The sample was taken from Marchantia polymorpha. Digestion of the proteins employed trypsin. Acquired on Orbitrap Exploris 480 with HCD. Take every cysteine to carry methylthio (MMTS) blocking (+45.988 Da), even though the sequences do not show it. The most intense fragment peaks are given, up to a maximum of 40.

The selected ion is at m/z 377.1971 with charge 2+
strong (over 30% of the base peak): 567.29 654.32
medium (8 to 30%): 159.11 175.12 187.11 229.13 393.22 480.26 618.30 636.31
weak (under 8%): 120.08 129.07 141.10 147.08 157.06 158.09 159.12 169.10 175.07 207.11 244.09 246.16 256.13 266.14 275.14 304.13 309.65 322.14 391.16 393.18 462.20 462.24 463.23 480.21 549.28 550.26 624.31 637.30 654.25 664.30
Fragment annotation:
| m/z | ion |
|---|---|
| 175.12 | y1 |
| 246.16 | y2 |
| 393.22 | y3 |
| 480.26 | y4 |
| 567.29 | y5 |
| 654.32 | y6 |
| 187.11 | b2 |
| 158.09 | y1-NH3 |
| 229.13 | y2-NH3 |
| 462.24 | y4-H2O |
| 463.23 | y4-NH3 |
| 549.28 | y5-H2O |
| 550.26 | y5-NH3 |
| 275.14 | y5-H2O++ |
| 636.31 | y6-H2O |
| 169.10 | b2-H2O |
| 256.13 | b3-H2O |
| 159.11 | a2 |
| 147.08 | internal-SS-CO |
| 157.06 | internal-SS-H2O |
| 175.07 | internal-SS |
| 304.13 | internal-SSF-H2O |
| 322.14 | internal-SSF |
| 393.18 | internal-SSFA |
| 120.08 | imm(F) |
Proposed peptide: VSSSFAR [99%]
Modified residues: none; Matched intensity: 88%; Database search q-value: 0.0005; Precursor neutral mass: 752.380 Da; Residues whose order the peaks leave open: none